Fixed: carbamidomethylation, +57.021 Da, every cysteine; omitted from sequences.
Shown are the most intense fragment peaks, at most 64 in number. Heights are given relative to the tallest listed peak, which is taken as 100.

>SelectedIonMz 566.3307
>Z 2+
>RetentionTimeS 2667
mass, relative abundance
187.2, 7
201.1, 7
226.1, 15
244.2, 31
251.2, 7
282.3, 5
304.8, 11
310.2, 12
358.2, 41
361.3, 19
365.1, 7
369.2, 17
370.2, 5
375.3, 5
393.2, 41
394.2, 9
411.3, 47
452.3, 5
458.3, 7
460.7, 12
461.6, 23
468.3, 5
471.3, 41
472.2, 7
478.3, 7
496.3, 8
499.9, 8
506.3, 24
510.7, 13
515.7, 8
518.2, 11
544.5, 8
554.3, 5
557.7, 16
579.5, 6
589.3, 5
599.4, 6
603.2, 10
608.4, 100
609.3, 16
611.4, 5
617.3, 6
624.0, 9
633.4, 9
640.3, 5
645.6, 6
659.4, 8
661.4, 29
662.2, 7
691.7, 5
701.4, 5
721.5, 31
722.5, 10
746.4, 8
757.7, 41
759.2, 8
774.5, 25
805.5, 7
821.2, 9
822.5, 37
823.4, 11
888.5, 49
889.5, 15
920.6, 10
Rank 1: [-17.0265]-QVVTLHLNPK
Certainty: very strong
Modified residues: cyclisation to pyroglutamate on the N-terminus | Calculated monoisotopic mass: 1130.6448 Da | Precursor error: +1.8 ppm | Matched intensity: 66% | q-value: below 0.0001 | Observed mass: 1130.647 Da | Stretches of unproven order: Q1-V3, P9-K10
Annotated peaks:
m/z 226.1: y2-H2O
m/z 244.2: y2
m/z 282.3: a3
m/z 304.8: y5++
m/z 310.2: b3
m/z 358.2: y3
m/z 361.3: y6++
m/z 393.2: b4-H2O
m/z 411.3: b4
m/z 471.3: y4
m/z 472.2: y4 isotope
m/z 506.3: b5-H2O
m/z 557.7: parent-H2O++
m/z 608.4: y5
m/z 609.3: y5 isotope
m/z 633.4: a6
m/z 661.4: b6
m/z 662.2: b6 isotope
m/z 721.5: y6
m/z 722.5: y6 isotope
m/z 774.5: b7
m/z 805.5: y7-NH3
m/z 822.5: y7
m/z 823.4: y7 isotope
m/z 888.5: b8
m/z 889.5: b8 isotope

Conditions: This sample is of Cutibacterium granulosum DSM 20700 origin. The protease used was trypsin. Instrument: Orbitrap Fusion Lumos; fragmentation: CID. Fragment masses are of low resolution, good to about 0.5 m/z.